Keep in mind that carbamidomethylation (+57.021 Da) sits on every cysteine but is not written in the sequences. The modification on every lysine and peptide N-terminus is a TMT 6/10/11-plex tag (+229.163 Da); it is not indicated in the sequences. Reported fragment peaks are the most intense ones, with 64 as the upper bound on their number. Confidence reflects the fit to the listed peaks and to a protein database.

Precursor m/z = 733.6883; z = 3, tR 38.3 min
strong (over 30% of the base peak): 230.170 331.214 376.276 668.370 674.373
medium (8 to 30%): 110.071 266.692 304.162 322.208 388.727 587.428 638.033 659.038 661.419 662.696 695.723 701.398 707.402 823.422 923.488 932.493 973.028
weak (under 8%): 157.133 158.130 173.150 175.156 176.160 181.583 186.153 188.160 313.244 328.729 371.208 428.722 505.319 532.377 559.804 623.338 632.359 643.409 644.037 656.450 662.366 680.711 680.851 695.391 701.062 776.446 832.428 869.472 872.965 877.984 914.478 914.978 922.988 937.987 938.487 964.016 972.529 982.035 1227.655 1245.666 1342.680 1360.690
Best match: KS[Phospho]CS[Phospho]INDDERK (high, 99%)
Modifications: phosphorylation on S2 and phosphorylation on S4 | Molecular formula: C76[13C]12H152N21[15N]3O34P2S | Theoretical neutral mass: 2198.0412 Da | Mass error: +0.8 ppm | Matched intensity: 37% | Bonds covered: 6 of 10 | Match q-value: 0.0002 | Organism: Plasmodium falciparum
Ion assignments: 230.170: tag ion | 266.692: y2^2 | 322.208: y3-18^2 | 328.729: b2-98^2 | 331.214: y3^2 | 376.276: y1 | 388.727: y4^2 | 532.377: y2 | 559.804: y7^2 | 587.428: b1 | 643.409: y3-18 | 656.450: b2-98 | 661.419: y3 | 776.446: y4

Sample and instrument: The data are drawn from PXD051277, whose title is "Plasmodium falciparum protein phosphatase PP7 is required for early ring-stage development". The sample was sourced from Plasmodium falciparum 3D7. The sample: strain: 3D7 DiCre PP7-HA:loxP; material: schizonts (saponin-lysed parasite pellet); medium: RPMI 1640 with Albumax II in human erythrocytes; extract: SMOAC phosphopeptide enrichment, basic reversed-phase fractionation; tmt channels: vehicle (DMSO) vs rapamycin-induced PP7 disruption, 5 each; fraction: fraction 4. Peptides were generated by digestion with trypsin. Measured on Orbitrap Eclipse (HCD).